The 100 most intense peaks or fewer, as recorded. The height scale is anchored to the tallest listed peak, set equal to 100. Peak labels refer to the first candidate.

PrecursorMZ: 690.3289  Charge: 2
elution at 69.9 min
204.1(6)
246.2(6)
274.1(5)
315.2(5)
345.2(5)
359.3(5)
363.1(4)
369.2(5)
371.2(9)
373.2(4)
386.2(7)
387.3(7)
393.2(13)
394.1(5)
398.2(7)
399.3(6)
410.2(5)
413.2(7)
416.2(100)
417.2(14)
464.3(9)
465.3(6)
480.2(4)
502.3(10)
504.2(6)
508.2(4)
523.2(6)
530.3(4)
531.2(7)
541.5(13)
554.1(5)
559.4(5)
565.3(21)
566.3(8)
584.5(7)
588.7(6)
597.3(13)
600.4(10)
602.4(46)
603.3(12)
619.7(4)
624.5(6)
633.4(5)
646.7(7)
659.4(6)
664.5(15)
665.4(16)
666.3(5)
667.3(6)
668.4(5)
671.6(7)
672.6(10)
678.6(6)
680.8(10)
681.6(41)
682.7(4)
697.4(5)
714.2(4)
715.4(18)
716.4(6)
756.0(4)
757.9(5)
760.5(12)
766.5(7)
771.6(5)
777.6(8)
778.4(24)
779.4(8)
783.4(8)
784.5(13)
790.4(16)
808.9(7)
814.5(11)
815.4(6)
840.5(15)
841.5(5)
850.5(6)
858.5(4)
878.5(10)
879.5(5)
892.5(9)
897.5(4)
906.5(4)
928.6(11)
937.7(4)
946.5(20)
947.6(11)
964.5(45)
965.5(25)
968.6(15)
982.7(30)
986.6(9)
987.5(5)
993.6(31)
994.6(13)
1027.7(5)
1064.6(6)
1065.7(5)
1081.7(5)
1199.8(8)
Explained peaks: y4 = 416.2; y5 = 602.4; b8 = 964.5; precursor-H2O++ = 681.6; y8 = 993.6; b8 M+1 = 965.5; b7 = 778.4; b8-H2O = 946.5; y6 = 715.4; b6 = 665.4; y4 M+1 = 417.2; y8 M+1 = 994.6; b7-H2O = 760.5; y5 M+1 = 603.3; b8-H2O M+1 = 947.6; y7 = 878.5; b5 = 502.3; b7 M+1 = 779.4; b4 = 387.3; y4-H2O = 398.2; y2 = 204.1; y6 M+1 = 716.4; a3 = 246.2; a4 = 359.3; y7 M+1 = 879.5; b6 M+1 = 666.3; y6-H2O = 697.4; b3 = 274.1; b4-H2O = 369.2
Best match: N(deam)GTLDYLWPDGK [good, 95%]
Mods: deamidation on N1
Molecular formula: C63H90N14O21
Precursor error: +2.0 ppm
Bonds covered: 7 of 11
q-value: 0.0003
Source protein: S-adenosylmethionine synthase (metK, U1GJ98)
Protein positions: 165-176
Precursor neutral mass: 1378.643 Da
Order not fixed by the main ion series: N1-T3, P9-D10, G11-K12

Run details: This one is from Cutibacterium granulosum DSM 20700. Protein digestion was performed with trypsin. The instrument was Orbitrap Fusion Lumos, and the fragmentation method was CID. Expect fragment mass errors of up to 0.5 m/z.